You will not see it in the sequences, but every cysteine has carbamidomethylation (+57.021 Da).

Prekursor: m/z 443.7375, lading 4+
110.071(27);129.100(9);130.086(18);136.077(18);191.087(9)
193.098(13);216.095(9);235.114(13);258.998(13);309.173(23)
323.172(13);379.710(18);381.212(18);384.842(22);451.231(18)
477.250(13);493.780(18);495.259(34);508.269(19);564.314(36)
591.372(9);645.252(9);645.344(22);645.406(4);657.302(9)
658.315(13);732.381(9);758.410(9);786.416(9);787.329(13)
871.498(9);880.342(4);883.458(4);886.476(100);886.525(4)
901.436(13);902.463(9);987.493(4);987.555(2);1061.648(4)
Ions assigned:
y5 495.259
y6 +Y 658.315
y7 +K 786.416
y8 +D 901.436
y8^2 451.231
y10^2 +LL 564.314
b4 508.269
b5^2 +H 323.172
b6 +L 758.410
b6^2 379.710
b7 +L 871.498
y1-NH3 130.086
precursor^2 886.476
imm. H 110.071
imm. Y 136.077
Top candidate: GRFFHLLDKYGAGYK (confidence 0.99)
PTMs: none | Theoretical neutral mass: 1770.9206 Da | Backbone bonds with an ion: 7 of 14 | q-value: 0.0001 | Observed mass: 1770.921 Da

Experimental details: Cells lysed, protein cleaned on 1D SDS-PAGE gel, trypsin digestion; nanoLC C18, 45 min gradient, TripleTOF 6600plus in SWATH mode, spectral library from gel slices. The sample: organism: Schwanniomyces etchellsii; strain: CECT 11406; material: yeast cells. Digest: trypsin. Mass spectrometer used: TripleTOF 6600+.